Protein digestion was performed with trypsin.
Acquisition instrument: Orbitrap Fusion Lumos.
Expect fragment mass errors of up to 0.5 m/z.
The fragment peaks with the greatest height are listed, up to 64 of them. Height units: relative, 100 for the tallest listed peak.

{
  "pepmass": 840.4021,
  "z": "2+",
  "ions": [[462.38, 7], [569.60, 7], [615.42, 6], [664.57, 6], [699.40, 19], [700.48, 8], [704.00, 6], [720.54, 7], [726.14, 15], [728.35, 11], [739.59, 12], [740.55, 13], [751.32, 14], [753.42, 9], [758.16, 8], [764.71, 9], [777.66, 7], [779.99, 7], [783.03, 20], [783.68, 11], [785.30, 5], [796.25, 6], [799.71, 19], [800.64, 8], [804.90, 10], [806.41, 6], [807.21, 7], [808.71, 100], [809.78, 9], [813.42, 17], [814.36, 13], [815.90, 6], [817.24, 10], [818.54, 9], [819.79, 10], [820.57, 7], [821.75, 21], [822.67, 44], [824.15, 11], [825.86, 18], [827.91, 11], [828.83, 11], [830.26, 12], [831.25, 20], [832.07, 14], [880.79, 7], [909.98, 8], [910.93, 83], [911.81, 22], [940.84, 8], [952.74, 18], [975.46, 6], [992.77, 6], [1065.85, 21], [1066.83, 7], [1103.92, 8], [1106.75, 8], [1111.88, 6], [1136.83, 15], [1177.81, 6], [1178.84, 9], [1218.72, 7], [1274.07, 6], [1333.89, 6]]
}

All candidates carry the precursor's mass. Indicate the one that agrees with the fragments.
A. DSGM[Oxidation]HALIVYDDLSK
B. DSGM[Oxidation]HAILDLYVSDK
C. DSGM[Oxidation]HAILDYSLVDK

Option A.

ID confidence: almost certain
Labelled peaks:
822.67: y7-NH3
1065.85: y9
783.03: y14²⁺
952.74: y8
1136.83: y10
740.55: y6
739.59: y13²⁺
728.35: b7
1218.72: b11
1066.83: y9+i
462.38: y4
1333.89: b12
615.42: b6